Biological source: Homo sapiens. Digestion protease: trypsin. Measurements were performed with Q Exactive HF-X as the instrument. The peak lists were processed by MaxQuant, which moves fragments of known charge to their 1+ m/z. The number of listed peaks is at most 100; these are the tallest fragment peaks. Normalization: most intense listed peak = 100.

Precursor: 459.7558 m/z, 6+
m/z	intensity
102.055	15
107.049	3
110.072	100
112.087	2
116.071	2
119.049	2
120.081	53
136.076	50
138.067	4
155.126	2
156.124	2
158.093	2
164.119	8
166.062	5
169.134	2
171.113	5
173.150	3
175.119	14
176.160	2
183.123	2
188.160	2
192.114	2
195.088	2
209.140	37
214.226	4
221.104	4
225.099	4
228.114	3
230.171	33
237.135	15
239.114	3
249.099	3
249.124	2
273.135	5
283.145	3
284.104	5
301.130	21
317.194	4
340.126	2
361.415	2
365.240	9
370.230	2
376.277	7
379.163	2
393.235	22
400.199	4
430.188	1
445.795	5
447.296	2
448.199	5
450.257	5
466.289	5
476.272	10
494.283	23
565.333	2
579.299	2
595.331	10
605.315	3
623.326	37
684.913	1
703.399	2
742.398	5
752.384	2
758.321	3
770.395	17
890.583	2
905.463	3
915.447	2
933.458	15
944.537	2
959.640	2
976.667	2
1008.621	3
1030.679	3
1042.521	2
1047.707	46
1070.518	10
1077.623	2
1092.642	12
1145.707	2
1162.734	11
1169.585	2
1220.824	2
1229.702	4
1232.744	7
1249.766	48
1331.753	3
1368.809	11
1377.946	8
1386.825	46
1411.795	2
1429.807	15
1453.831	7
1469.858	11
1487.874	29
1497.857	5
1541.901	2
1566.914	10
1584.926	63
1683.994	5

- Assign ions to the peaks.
  175.119: y1, 976.667: y4, 1047.707: y5, 1162.734: y6, 1249.766: y7, 1386.825: y8, 1487.874: y9, 1584.926: y10, 1683.994: y11, 393.235: b1, 494.283: b2, 623.326: b3, 770.395: b4, 933.458: b5, 1070.518: b6, 1169.585: b7, 158.093: y1-NH3, 959.640: y4-NH3, 1030.679: y5-NH3, 1145.707: y6-NH3, 1232.744: y7-NH3, 1368.809: y8-H2O, 684.913: y8-H2O 2+, 1469.858: y9-H2O, 1566.914: y10-H2O, 476.272: b2-H2O, 605.315: b3-H2O, 752.384: b4-H2O, 915.447: b5-H2O, 365.240: a1, 466.289: a2, 595.331: a3, 742.398: a4, 905.463: a5, 1042.521: a6, 209.140: internal HV-CO, 221.104: internal TH-H2O, 225.099: internal HS, 237.135: internal HV, 239.114: internal TH, 273.135: internal YH-CO, 301.130: internal YH, 340.126: internal HSD, 400.199: internal YHV, 448.199: internal FYH, 102.055: Imm-E, 110.072: Imm-H, 112.087: Imm-R-NH3, 120.081: Imm-F, 136.076: Imm-Y, 230.171: whole tag

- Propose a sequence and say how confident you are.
  [+229.1629]-YTEFYHVPTHSDASK[+229.1629]K[+229.1629]R
Conf.: 0.99
Runners-up: none

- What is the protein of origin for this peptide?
  PDZ and LIM domain protein 5 (PDLIM5, Q96HC4), residues 247 to 263.

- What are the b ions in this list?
  b1, b2, b3, b4, b5, b6 and b7.

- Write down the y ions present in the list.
  y1, y4, y5, y6, y7, y8, y9, y10 and y11.